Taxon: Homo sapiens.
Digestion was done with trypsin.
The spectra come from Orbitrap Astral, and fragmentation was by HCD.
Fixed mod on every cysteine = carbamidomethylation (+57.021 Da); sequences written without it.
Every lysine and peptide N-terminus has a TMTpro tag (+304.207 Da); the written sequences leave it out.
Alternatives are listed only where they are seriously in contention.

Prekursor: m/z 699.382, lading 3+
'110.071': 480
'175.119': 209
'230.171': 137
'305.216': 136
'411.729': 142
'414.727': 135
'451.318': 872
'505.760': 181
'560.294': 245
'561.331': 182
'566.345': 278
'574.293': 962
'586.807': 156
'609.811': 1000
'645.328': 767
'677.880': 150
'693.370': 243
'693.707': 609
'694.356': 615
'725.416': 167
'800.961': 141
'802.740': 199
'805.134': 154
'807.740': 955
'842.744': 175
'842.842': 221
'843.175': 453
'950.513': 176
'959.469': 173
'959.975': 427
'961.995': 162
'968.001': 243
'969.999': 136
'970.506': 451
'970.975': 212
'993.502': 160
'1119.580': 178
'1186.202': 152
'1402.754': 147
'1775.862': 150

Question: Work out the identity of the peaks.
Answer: 110.071 -> immonium H, 305.216 -> intact tag, 451.318 -> y1, 505.760 -> b5 2+, 566.345 -> y2, 574.293 -> b6 2+, 609.811 -> b7 2+, 645.328 -> b8 2+, 693.707 -> precursor-NH3 3+, 993.502 -> b5-NH3

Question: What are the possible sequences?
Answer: RYEQEHAAIQDK
Confidence: 99%
Other contenders: none close

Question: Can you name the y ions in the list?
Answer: y1 and y2.

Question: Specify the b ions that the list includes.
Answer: b5, b6, b7 and b8.

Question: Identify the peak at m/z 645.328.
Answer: What appears at m/z 645.328 is b8 2+, namely the first 8 residues (RYEQEHAA), charge 2+.